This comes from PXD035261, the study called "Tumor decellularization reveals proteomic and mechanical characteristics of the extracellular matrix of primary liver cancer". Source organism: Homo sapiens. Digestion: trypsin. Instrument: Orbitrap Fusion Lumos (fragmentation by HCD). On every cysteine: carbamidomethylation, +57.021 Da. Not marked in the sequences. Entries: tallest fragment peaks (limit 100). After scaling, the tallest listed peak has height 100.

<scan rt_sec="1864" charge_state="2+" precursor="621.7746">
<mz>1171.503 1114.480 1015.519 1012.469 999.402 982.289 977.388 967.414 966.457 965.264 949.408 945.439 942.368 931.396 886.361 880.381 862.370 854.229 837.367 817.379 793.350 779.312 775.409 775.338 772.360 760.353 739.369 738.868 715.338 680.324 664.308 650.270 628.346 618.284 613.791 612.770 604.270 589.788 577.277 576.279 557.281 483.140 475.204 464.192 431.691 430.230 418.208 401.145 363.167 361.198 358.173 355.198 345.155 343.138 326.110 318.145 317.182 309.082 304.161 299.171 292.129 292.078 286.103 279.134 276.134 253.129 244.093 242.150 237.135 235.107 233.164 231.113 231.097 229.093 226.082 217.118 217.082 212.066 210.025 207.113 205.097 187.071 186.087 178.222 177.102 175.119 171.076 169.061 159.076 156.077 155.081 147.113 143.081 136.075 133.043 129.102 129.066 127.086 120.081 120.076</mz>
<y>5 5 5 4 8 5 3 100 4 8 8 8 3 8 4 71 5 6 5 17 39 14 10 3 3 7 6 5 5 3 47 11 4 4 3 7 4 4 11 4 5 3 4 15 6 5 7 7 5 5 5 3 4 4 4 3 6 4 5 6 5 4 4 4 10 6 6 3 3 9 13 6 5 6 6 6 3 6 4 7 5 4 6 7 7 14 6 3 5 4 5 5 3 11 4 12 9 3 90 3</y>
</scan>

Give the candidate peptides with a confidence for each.
AGFSSESLCER (0.99)

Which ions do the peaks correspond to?
y1 at 175.119; y2 at 304.161; y3 at 464.192; y4 at 577.277; y5 at 664.308; y6 at 793.350; y7 at 880.381; y8 at 967.414; y9 at 1114.480; y10 at 1171.503; b2 at 129.066; b3 at 276.134; b4 at 363.167; y6-H2O at 775.338; y7-H2O at 862.370; y7-H2O++ at 431.691; y8-H2O at 949.408; y8-H2O++ at 475.204; b4-H2O at 345.155; p-H2O++ at 612.770; internal GF-CO at 177.102; internal GF at 205.097; internal FS-CO at 207.113; internal SE at 217.082; internal FS at 235.107; internal GFS at 292.129; F immonium at 120.081; C(cam) immonium at 133.043

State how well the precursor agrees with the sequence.
Error in ppm: 0.0 (calculated m/z 621.7746).

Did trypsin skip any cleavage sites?
No.

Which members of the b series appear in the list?
b2, b3 and b4.